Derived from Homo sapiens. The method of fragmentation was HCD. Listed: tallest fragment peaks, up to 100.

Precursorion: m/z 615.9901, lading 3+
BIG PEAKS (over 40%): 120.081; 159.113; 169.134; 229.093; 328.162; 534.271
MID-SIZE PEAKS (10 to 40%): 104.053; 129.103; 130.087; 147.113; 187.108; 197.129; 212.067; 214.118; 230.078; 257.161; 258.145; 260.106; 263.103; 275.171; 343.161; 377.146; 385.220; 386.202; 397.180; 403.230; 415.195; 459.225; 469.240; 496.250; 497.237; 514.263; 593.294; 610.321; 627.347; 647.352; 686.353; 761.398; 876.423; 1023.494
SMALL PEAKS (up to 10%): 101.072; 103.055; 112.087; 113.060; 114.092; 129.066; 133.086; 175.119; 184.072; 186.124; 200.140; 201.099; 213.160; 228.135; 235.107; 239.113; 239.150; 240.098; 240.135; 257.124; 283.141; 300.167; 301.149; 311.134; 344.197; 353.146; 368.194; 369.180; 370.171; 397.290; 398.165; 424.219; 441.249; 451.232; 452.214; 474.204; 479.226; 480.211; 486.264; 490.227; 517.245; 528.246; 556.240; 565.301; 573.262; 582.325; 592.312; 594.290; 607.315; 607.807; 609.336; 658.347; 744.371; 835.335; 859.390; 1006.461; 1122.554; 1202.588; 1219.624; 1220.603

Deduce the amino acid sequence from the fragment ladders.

The neutral mass calculated from the precursor m/z 615.9901 and charge 3+ is 1844.948 Da.

y ions: C-terminus first, starting mass water plus a proton (19.018):
y1 147.113: +128.095 = K
y2 275.171: +128.058 = Q
y3 403.230: +128.059 = Q
y4 534.271: +131.041 = M
y5 647.352: +113.081 = L/I
y6 761.398: +114.046 = N
y7 876.423: +115.025 = D
y8 1023.494: +147.071 = F
y9 1122.554: +99.060 = V
y10 1219.624: +97.070 = P
What remains between the final y ion and the whole peptide (MH+)? 626.33 = unidentified residues

b series, read from the N-terminus, beginning at a proton (1.007):
b2 187.108: +186.101 = a gap that fits S + V (order open)
b3 301.149: +114.041 = N
b4 415.195: +114.046 = N
b5 514.263: +99.068 = V
b6 627.347: +113.084 = L/I

Combined: {186.101}NNVLPVFDNLMQQK. These steps give only the mass of each gap. L is written for L/I.

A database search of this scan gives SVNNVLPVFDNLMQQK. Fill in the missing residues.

186.101: SV, 186.100 by calculation
Its calculated mass is 1844.945 Da, and the precursor gives 1844.948.

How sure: 0.99
What each peak is: 101.072 Q immonium; 104.053 M immonium; 120.081 F immonium; 129.103 y1-18; 130.087 y1-17; 147.113 y1; 159.113 a2; 169.134 int PV-28; 186.124 int VN-28; 187.108 b2; 197.129 int PV; 200.140 int NL-28; 201.099 int NN-28; 213.160 int VL; 214.118 int VN; 228.135 int NL; 229.093 int NN; 230.078 int DN; 235.107 int FD-28; 257.124 int QQ; 257.161 y2-18; 258.145 y2-17; 260.106 int MQ; 263.103 int FD; 275.171 y2; 283.141 b3-18; 301.149 b3; 328.162 int VNN; 343.161 int DNL; 344.197 int PVF; 377.146 int FDN; 385.220 y3-18; 386.202 y3-17; 397.180 b4-18; 398.165 b4-17; 403.230 y3; 415.195 b4; 441.249 int NNVL; 459.225 int PVFD; 474.204 int DNLM; 486.264 a5; 490.227 int FDNL; 496.250 b5-18; 497.237 b5-17; 514.263 b5; 517.245 y4-17; 534.271 y4; 609.336 b6-18; 627.347 b6; 647.352 y5; 658.347 y11-17^2; 686.353 int PVFDNL; 744.371 y6-17; 761.398 y6; 876.423 y7; 1006.461 y8-17; 1023.494 y8; 1122.554 y9; 1202.588 y10-17; 1219.624 y10